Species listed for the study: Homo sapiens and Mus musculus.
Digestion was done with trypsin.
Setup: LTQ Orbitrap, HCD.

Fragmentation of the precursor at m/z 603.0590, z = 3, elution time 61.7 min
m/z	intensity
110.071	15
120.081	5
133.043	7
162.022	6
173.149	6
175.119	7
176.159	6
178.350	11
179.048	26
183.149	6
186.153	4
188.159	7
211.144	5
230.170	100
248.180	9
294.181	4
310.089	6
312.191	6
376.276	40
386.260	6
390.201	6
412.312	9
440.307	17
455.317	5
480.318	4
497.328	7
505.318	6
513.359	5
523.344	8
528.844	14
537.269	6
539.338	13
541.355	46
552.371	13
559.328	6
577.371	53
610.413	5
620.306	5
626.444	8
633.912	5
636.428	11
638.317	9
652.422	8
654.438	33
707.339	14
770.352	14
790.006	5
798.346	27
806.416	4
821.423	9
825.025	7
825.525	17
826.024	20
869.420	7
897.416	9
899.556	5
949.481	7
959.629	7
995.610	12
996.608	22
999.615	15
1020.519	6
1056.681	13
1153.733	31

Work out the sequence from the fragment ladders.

Given a precursor m/z of 603.0590 and a charge of 3+, the neutral mass equals 1806.155 Da.

y series, C-terminal end first, starting from the mass of water plus a proton (19.018):
y1 376.276: +357.258 = K(+229.16)
y2 505.318: +129.042 = E
y4 959.629: +454.311 = perhaps K(+229.16) + P (order unknown)
y5 1056.681: +97.052 = P
y6 1153.733: +97.052 = P
Spacing between the final y ion and MH+: 653.43 = a gap (residues unknown)

Stepping through the b ions from the N-terminus, beginning from a proton (1.007):
b2 440.307: +439.300 = perhaps L/I + P, after taking off the terminal +229.16 (order unknown)
b3 541.355: +101.048 = T
b4 654.438: +113.083 = L/I

Result: [439.300 Da]TLPP[454.311 Da]EK[TMT6plex], incomplete where a mass is shown. L = Leu or Ile.

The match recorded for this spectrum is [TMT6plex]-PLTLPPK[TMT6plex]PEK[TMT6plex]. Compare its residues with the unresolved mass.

[TMT6plex]-PL accounts for the 439.300 gap (calc. 439.300).
K[TMT6plex]P accounts for the 454.311 gap (calc. 454.311).
Peptide mass: 1806.159 Da (calculated).

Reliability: 0.99
Ion assignments:
* 376.276 = y1
* 505.318 = y2
* 959.629 = y4
* 480.318 = y4++
* 1056.681 = y5
* 528.844 = y5++
* 1153.733 = y6
* 577.371 = y6++
* 633.912 = y7++
* 440.307 = b2
* 541.355 = b3
* 654.438 = b4
* 523.344 = b3-H2O
* 636.428 = b4-H2O
* 412.312 = a2
* 513.359 = a3
* 626.444 = a4
* 294.181 = internal TLP-H2O
* 312.191 = internal TLP
* 552.371 = internal PPK[TMT6plex]
* 230.170 = cleaved tag